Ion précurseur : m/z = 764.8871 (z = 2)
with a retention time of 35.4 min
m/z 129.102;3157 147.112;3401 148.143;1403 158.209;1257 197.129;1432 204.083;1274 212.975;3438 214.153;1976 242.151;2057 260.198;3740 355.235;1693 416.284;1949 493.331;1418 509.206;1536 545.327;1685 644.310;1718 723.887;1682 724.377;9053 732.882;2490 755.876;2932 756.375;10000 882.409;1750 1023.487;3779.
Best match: QLLSHM(+15.99)EEEGVIK
Certainty: 0.99
Mods: oxidation on M6; Molecular formula: C65H109N17O23S; Precursor mass error: -0.4 ppm; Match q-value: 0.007; From protein: Phosphoenolpyruvate carboxykinase, cytosolic [GTP] (PCK1, Q8HYZ4); Residues: 55-67; Protein's organism: Bos taurus; Observed mass: 1527.760 Da; Order not shown by the fragments: Q1-L2, S4-E8, G10-V11
Fragment annotation: y(1)-H2O 129.10 | y(1) 147.11 | a(2) 214.15 | b(2) 242.15 | y(2) 260.20 | b(3) 355.24 | y(4) 416.28 | y(5) 545.33 | y(11)^2 644.31 | prec-CH4SO^2 732.88 | prec-H2O^2 755.88 | prec-NH3^2 756.38

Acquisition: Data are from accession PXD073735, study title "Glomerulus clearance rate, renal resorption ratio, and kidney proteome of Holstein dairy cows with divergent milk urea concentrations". Species: Bos taurus. Recorded for this sample: strain: German Holstein; material: kidney cortex and medulla; medium: total mixed ration, 15% crude protein. Cleavage enzyme: trypsin. Data acquired on Q Exactive HF.